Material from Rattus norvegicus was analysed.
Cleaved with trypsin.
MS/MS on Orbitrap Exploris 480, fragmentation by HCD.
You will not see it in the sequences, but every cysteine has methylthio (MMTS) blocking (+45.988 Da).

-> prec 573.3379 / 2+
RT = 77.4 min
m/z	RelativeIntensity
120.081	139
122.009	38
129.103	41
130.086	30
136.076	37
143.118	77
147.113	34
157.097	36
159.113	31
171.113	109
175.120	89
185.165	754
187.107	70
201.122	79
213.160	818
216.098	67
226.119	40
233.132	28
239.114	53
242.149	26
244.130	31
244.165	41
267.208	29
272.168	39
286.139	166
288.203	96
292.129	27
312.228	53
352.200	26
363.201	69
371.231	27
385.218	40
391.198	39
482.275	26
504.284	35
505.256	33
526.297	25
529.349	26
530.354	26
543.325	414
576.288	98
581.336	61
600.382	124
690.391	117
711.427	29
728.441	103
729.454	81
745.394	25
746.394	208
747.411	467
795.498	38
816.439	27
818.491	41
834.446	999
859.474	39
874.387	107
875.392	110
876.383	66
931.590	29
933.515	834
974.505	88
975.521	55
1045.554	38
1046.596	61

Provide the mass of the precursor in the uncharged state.
Result 1144.661 Da; calc: (m/z − 1.00728) × 2.

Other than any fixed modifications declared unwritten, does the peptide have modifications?
No, none to report.

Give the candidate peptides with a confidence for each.
#1 VLVSGFPTGLR	secure, 99%

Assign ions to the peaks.
120.081 -> imm F, 143.118 -> int GL-28, 159.113 -> int VS-28, 171.113 -> int GL, 175.120 -> y1, 185.165 -> a2, 187.107 -> int VS, 213.160 -> b2, 226.119 -> int VSG-18, 244.130 -> int VSG, 272.168 -> y5^2, 288.203 -> y2, 292.129 -> int SGF, 312.228 -> b3, 391.198 -> int VSGF, 526.297 -> y5-17, 543.325 -> y5, 690.391 -> y6, 747.411 -> y7, 816.439 -> y8-18, 834.446 -> y8, 933.515 -> y9, 1046.596 -> y10

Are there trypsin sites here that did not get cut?
None present.

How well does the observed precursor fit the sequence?
By calculation the m/z is 573.3375, which means an error of +0.7 ppm.